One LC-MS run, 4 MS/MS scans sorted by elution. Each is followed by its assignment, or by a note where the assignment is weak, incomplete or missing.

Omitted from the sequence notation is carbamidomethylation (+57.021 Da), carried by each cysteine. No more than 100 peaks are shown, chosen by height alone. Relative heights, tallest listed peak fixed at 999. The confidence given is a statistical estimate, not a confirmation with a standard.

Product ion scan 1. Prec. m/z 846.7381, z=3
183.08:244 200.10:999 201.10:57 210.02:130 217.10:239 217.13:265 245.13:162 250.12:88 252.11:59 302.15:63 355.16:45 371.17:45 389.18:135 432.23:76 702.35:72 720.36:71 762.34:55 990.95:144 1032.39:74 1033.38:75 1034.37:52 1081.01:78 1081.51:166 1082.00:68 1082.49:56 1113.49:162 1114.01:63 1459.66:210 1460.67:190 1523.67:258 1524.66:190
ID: AQIPFGSIEAPAGEKEFM[Oxidation]ADQER as its M+1 isotope 0.60
Identified fragments:
y13: 1523.67
y13^2: 762.34
y18^2: 990.95
b2: 200.10
b2-NH3: 183.08
internal PF-CO: 217.13
internal PF: 245.13
internal PFG: 302.15
internal PAGE: 355.16
internal PFGS: 389.18
b2+i: 201.10

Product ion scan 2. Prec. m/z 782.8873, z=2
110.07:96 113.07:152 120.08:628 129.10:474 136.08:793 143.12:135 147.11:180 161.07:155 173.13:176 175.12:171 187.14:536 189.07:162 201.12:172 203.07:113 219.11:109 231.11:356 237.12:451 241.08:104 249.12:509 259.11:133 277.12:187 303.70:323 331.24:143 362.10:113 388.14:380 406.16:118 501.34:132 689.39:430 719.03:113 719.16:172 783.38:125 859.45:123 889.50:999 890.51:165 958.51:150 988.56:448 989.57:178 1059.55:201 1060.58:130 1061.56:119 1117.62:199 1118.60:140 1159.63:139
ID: GMEEEVSINLSSLR as its M+1 isotope 0.90
Elemental formula: C64H110N18O25S; Backbone bonds with an ion: 6 of 13; Organism: Streptococcus mutans; Order not shown by the fragments: G1-M2, S7-I8, N9-L13
Identified fragments:
y1: 175.12
y6: 689.39
y8: 889.50
y9: 988.56
y10: 1117.62
b2: 189.07
a2: 161.07
y8+i: 890.51
y9+i: 989.57

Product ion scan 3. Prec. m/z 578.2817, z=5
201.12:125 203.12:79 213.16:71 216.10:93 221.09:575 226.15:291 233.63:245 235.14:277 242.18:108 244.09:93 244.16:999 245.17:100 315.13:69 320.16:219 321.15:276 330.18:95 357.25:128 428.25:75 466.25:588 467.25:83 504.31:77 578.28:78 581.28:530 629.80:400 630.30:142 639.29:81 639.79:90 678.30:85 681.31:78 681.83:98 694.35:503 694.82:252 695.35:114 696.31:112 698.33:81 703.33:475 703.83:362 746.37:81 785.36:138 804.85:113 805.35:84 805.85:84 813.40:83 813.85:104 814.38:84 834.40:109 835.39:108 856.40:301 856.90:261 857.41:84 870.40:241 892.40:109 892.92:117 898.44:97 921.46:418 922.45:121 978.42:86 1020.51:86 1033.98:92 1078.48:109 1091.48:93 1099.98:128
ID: GAGYVLKDQATNTYFSLVSDNTFLPK with a calcium ion in place of two protons (+37.947 Da); the site is not settled 0.40
Identified fragments:
y2: 244.16
y3: 357.25
y4: 504.31
y11^2: 629.80
y12^2: 703.33
y14^2: 835.39
y15^2: 892.40
y19^2: 1099.98
y2-H2O: 226.15
y12-NH3^2: 694.82
y18-NH3^2: 1033.98
y19-NH3^2: 1091.48
p^5: 578.28
internal GYV: 320.16
y2+i: 245.17
y12^2+i: 703.83

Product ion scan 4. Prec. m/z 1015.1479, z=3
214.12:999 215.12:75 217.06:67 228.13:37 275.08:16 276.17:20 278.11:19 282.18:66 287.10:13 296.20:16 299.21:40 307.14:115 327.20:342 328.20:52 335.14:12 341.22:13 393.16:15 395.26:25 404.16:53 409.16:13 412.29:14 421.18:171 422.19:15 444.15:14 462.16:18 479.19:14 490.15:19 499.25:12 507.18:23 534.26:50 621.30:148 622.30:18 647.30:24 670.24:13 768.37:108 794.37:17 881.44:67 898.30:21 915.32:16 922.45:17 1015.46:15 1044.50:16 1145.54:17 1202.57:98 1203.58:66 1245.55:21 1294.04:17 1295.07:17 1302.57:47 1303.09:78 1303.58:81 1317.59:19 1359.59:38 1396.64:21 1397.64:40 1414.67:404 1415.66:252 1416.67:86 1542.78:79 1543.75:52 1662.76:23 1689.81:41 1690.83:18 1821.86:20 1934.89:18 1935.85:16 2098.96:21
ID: VNIINGN[Deamidated]GYYNMFKPDGTYLFSINCK 0.75; VNIINGNGYYN[Deamidated]MFKPDGTYLFSINCK 0.15; VNIIN[Deamidated]GNGYYNMFKPDGTYLFSINCK 0.05
Organism: Streptococcus mutans
Identified fragments (top candidate):
y2: 307.14
y3: 421.18
y4: 534.26
y5: 621.30
y6: 768.37
y7: 881.44
y8: 1044.50
y10: 1202.57
y11: 1317.59
y12: 1414.67
y13: 1542.78
y14: 1689.81
y16: 1934.89
y21^2: 1245.55
y22^2: 1302.57
b2: 214.12
b3: 327.20
y3-NH3: 404.16
y12-H2O: 1396.64
y12-NH3: 1397.64
y22-NH3^2: 1294.04
a3: 299.21
internal NI: 228.13
internal NC: 275.08
internal FK: 276.17
internal YN: 278.11
internal NGN[Deamidated]: 287.10
internal NII: 341.22
internal NMF: 393.16
internal PDGTYL: 647.30
b2+i: 215.12
b3+i: 328.20
y3+i: 422.19
y5+i: 622.30
y12+i: 1415.66
y12+2i: 1416.67

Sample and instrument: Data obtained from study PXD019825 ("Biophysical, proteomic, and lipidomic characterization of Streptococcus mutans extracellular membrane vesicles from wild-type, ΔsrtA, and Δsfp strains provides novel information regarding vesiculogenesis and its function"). The sample was obtained from Streptococcus mutans serotype C. Conditions of this sample: material: cytoplasmic membrane; medium: Terleckyj defined medium; genotype: srtA deletion. Protease used: trypsin. MS used: Q Exactive HF.